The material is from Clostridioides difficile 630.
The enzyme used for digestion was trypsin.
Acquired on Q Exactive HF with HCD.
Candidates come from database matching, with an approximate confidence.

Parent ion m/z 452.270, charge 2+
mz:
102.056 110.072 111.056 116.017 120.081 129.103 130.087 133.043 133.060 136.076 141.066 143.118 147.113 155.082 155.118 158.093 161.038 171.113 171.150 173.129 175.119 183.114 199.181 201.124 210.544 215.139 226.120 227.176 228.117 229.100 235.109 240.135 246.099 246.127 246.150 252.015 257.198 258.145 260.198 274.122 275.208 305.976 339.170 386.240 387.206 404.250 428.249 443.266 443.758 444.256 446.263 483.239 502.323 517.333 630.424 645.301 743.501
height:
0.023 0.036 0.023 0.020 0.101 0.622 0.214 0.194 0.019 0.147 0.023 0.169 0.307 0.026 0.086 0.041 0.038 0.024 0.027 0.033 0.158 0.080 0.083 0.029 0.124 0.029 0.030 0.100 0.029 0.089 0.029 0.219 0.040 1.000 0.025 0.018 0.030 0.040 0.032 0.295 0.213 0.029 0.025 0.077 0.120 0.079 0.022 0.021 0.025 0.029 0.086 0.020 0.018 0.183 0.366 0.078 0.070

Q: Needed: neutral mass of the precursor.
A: 902.525 Da, found by subtracting 1.00728 from the m/z and multiplying the difference by 2.

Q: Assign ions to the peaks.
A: 102.056 [immonium E], 129.103 [y1-H2O], 130.087 [y1-NH3], 133.043 [a1], 147.113 [y1], 199.181 [LI-CO internal], 227.176 [LI internal], 240.135 [EK-H2O internal], 246.127 [a2], 257.198 [y2-H2O], 258.145 [EK internal], 274.122 [b2], 275.208 [y2], 386.240 [y3-H2O], 387.206 [b3], 404.250 [y3], 443.266 [precursor-H2O^2+], 443.758 [precursor-NH3^2+], 517.333 [y4], 630.424 [y5], 743.501 [y6]

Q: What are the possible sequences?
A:
1. C[Carbamidomethyl]LILEKK (confident, 99%)